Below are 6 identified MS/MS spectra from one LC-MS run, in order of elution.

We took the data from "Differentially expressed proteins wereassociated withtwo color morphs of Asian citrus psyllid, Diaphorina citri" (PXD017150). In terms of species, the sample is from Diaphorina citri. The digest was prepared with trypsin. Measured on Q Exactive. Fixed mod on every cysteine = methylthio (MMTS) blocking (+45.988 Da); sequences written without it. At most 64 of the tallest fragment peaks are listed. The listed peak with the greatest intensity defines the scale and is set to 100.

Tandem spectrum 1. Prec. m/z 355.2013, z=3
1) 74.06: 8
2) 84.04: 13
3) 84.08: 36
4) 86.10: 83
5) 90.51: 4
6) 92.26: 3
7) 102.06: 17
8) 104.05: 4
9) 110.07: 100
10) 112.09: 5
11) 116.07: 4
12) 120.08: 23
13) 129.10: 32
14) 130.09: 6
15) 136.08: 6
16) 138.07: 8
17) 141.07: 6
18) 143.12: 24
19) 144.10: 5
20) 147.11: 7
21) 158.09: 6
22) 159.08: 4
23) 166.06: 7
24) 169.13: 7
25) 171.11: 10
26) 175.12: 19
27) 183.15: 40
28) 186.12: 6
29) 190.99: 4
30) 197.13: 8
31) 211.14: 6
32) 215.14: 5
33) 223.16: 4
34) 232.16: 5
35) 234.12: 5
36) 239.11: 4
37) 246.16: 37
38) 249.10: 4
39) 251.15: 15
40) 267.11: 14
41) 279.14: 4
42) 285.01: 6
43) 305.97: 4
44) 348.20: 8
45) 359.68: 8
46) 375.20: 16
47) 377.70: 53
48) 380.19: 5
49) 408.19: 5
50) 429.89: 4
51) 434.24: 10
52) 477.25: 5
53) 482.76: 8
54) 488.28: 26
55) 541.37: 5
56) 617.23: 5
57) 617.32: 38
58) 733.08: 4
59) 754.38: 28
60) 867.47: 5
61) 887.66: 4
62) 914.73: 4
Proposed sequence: VPLHELEAR
Conf.: firm, 99%
Could also be: none in contention
Precursor mass error: -0.1 ppm
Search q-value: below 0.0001
Peak annotations:
y1	175.12
y2	246.16
y3	375.20
y4	488.28
y5	617.32
y6	754.38
y6++	377.70
y7	867.47
y7++	434.24
y8++	482.76
b2	197.13
y1-NH3	158.09
a2	169.13
PL-CO internal	183.15
PL internal	211.14
LH-CO internal	223.16
HE-CO internal	239.11
HE-H2O internal	249.10
LH internal	251.15
HE internal	267.11
PLH internal	348.20
LHE internal	380.19
PLHE internal	477.25
E-H2O immonium	84.04
L/I immonium	86.10
E immonium	102.06
H immonium	110.07
R-NH3 immonium	112.09

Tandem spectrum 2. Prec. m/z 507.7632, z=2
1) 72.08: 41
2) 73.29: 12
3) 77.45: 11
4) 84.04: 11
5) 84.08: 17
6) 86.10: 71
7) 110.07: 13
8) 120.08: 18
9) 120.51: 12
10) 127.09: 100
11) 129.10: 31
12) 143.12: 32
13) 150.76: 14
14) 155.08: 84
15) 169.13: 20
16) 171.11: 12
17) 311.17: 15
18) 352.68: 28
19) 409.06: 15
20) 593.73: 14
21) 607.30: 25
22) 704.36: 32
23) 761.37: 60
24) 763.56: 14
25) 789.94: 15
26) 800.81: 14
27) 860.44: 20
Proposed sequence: GPVGPPFMGR
Conf.: good, 90%
Could also be: none in contention
Precursor mass error: +0.2 ppm
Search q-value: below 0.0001
Species: Diaphorina citri
Peak annotations:
y5	607.30
y6++	352.68
y7	761.37
y8	860.44
b2	155.08
b4	311.17
a2	127.09
V immonium	72.08
F immonium	120.08

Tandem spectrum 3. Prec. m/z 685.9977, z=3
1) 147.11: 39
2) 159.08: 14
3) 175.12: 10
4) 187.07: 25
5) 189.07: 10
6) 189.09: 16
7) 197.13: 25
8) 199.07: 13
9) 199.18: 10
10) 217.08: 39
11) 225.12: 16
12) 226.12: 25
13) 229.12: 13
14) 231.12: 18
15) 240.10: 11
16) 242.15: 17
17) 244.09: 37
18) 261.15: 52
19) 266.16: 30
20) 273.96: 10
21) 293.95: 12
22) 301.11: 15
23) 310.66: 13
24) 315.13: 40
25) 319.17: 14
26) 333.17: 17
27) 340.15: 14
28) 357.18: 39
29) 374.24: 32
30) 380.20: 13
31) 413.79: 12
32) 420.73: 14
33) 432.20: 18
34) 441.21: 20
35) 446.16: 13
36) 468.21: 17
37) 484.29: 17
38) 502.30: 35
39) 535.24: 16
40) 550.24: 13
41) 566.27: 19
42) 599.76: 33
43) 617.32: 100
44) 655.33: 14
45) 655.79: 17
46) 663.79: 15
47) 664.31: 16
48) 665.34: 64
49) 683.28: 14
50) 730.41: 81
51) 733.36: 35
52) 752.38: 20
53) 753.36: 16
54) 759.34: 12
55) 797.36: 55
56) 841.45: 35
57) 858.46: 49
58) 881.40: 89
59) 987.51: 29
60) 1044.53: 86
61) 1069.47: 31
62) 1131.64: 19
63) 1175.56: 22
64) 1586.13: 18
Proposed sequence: KHNDAVSEMGEQIDQLNK
Conf.: firm, 99%
Could also be: none in contention
Precursor mass error: +1.0 ppm
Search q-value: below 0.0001
Peak annotations:
y1	147.11
y2	261.15
y3	374.24
y4	502.30
y5	617.32
y6	730.41
y7	858.46
y8	987.51
y9	1044.53
y10	1175.56
b2	266.16
b3	380.20
b5	566.27
b6	665.34
b6++	333.17
b7	752.38
b8	881.40
b8++	441.21
b10	1069.47
b10++	535.24
b11++	599.76
b12++	663.79
y4-H2O	484.29
y7-NH3	841.45
y7-H2O++	420.73
b8-H2O++	432.20
DA-CO internal	159.08
DA internal	187.07
MG internal	189.07
SE-CO internal	189.09
SE-H2O internal	199.07
SE internal	217.08
ID internal	229.12
QI internal	242.15
DQ internal	244.09
NDA internal	301.11
GEQ internal	315.13
QID internal	357.18

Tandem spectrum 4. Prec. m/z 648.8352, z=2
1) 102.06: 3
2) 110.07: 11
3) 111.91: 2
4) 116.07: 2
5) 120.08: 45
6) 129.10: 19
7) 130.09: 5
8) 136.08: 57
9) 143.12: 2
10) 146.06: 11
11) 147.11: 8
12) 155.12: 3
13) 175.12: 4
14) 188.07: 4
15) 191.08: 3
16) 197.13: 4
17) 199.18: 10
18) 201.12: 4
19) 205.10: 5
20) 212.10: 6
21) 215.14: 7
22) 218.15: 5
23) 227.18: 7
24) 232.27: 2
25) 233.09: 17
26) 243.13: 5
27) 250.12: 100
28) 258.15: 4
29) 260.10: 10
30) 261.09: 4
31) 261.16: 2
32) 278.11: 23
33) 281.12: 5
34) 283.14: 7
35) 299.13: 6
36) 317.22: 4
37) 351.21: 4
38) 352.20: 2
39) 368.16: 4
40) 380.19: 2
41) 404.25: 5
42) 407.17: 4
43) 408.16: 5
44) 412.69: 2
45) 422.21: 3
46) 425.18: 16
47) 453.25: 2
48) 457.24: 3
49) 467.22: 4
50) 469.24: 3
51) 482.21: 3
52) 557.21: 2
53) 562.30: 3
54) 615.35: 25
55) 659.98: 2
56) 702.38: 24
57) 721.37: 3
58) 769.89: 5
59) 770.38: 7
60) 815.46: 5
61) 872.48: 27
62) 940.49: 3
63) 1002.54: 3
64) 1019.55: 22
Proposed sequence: NYFGLSPNSVAK
Conf.: firm, 99%
Could also be: none in contention
Precursor mass error: +3.7 ppm
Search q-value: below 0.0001
Peak annotations:
y1	147.11
y2	218.15
y3	317.22
y4	404.25
y6	615.35
y7	702.38
y8	815.46
y9	872.48
y10	1019.55
b2	278.11
b3	425.18
b4	482.21
y1-H2O	129.10
y1-NH3	130.09
y2-NH3	201.12
b2-H2O	260.10
b2-NH3	261.09
b3-H2O	407.17
b3-NH3	408.16
a2	250.12
FG internal	205.10
PN internal	212.10
GLS internal	258.15
SPN-H2O internal	281.12
SPN internal	299.13
PNSVA internal	469.24
F immonium	120.08
Y immonium	136.08

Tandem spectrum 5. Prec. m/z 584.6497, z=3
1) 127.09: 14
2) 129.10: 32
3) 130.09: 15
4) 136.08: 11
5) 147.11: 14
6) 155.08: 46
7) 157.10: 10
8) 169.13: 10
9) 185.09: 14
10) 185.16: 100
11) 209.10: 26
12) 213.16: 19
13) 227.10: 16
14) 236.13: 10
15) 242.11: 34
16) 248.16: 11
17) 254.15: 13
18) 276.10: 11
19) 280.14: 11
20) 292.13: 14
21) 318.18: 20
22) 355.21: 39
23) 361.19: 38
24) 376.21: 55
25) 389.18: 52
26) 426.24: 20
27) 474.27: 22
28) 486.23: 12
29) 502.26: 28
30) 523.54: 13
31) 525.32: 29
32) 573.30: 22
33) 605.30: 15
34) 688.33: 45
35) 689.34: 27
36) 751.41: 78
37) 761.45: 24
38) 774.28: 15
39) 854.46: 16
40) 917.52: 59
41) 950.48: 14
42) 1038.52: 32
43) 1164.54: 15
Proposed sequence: VLPSGFLADTPEVAHAK
Conf.: good, 90%
Could also be: none in contention
Precursor mass error: +1.1 ppm
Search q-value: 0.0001
Peak annotations:
y1	147.11
y3	355.21
y4	426.24
y5	525.32
y7	751.41
y7++	376.21
y10	1038.52
b2	213.16
y1-H2O	129.10
y1-NH3	130.09
a2	185.16
PSG internal	242.11
AHA internal	280.14
SGF internal	292.13
GFL internal	318.18
PSGF internal	389.18
PSGFL internal	502.26
PSGFLA internal	573.30
PEVAHA internal	605.30

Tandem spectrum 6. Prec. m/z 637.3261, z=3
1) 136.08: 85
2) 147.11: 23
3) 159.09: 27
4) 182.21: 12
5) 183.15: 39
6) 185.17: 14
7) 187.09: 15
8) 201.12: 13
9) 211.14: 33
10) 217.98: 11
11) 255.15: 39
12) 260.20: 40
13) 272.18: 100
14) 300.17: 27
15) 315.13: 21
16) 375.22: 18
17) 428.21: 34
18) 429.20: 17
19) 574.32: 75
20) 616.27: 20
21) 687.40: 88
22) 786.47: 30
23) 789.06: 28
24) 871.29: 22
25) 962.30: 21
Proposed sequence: WLPLAGSCSYVLAQDLK
Conf.: good, 90%
Could also be: none in contention
Precursor mass error: +4.5 ppm
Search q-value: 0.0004
Species: Diaphorina citri
Peak annotations:
y1	147.11
y2	260.20
y3	375.22
y5	574.32
y6	687.40
y7	786.47
b2	300.17
a2	272.18
LP-CO internal	183.15
LP internal	211.14
AQD internal	315.13
LAQD internal	428.21
Y immonium	136.08
W immonium	159.09